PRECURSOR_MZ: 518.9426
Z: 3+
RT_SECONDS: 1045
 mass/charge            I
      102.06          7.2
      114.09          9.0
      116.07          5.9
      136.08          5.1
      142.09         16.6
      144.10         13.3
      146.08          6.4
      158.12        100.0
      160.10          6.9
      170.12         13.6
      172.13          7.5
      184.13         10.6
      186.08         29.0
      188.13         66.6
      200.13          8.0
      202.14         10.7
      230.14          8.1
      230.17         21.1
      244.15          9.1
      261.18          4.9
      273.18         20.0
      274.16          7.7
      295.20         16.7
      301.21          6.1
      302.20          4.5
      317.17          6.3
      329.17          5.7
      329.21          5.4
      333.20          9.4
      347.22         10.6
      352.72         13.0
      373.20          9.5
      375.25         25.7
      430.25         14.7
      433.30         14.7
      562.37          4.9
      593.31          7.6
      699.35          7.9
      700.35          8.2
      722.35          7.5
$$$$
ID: (tmt)-AEYEEDRGK(tmt)
P(correct): 0.99
Mods: a TMT 6/10/11-plex tag on the N-terminus and a TMT 6/10/11-plex tag on K9
Share of listed intensity explained: 20%
Bond coverage: 7 of 8
Protein's organism: Mus musculus
Order not shown by the fragments: G8-K9
What each peak is: 433.30 = y2, 295.20 = y3++, 352.72 = y4++, 301.21 = b1, 430.25 = b2, 593.31 = b3, 722.35 = b4, 102.06 = immonium E, 136.08 = immonium Y, 230.17 = cleaved tag

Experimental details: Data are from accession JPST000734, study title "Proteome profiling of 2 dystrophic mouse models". Biological source: Mus musculus. The sample: strain: C57BL/6 background; material: tibialis anterior muscle; health: mixed: healthy and Duchenne muscular dystrophy models; multiplexed genotypes: wild type, mdx, mdx52 (3 mice each); fraction: IEF fraction 56. Enzyme: trypsin. Spectra from Q Exactive, fragmentation method HCD.